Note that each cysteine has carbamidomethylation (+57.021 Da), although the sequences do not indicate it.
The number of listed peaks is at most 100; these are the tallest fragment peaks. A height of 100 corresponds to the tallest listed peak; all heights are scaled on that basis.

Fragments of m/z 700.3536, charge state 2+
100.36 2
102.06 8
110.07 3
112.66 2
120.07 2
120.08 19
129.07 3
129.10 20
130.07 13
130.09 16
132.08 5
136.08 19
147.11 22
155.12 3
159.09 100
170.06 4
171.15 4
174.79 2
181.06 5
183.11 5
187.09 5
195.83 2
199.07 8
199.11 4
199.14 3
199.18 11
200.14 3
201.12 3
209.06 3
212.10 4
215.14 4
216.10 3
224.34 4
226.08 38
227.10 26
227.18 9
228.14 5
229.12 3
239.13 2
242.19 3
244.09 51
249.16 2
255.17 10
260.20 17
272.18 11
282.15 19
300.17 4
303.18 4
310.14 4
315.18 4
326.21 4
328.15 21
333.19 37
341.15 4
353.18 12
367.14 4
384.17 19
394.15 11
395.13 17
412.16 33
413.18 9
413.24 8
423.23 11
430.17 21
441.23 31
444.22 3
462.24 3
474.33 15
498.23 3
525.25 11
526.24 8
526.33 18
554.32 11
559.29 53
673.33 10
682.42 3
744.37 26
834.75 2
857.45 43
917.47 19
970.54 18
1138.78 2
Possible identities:
1. ENWLLANPEWK - 99%
Mods: none; Precursor error: -0.4 ppm; Explained intensity: 59%; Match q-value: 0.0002; From protein: Nucleolar GTP-binding protein 1 (SMACR_01700, A0A8S8ZYM8); Protein's organism: Sordaria macrospora
Peak identities: y1 at 147.11, y2 at 333.19, y3 at 462.24, y4 at 559.29, y5 at 673.33, y6 at 744.37, y7 at 857.45, y8 at 970.54, b2 at 244.09, b3 at 430.17, y1-H2O at 129.10, y1-NH3 at 130.09, y2-H2O at 315.18, y3-H2O at 444.22, b2-H2O at 226.08, b3-H2O at 412.16, b4-H2O at 525.25, b4-NH3 at 526.24, a1 at 102.06, a2 at 216.10, internal-PE-CO at 199.11, internal-LL-CO at 199.18, internal-NP at 212.10, internal-PE at 227.10, internal-LL at 227.18, internal-NPE at 341.15, internal-PEW at 413.18, immonium W at 159.09

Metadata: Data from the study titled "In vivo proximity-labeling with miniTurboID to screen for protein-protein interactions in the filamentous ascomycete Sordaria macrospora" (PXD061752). The sample was prepared from Sordaria macrospora. The proteins had been digested by trypsin. The peptides were measured on Q Exactive HF. The peak lists were processed by MaxQuant, which moves fragments of known charge to their 1+ m/z.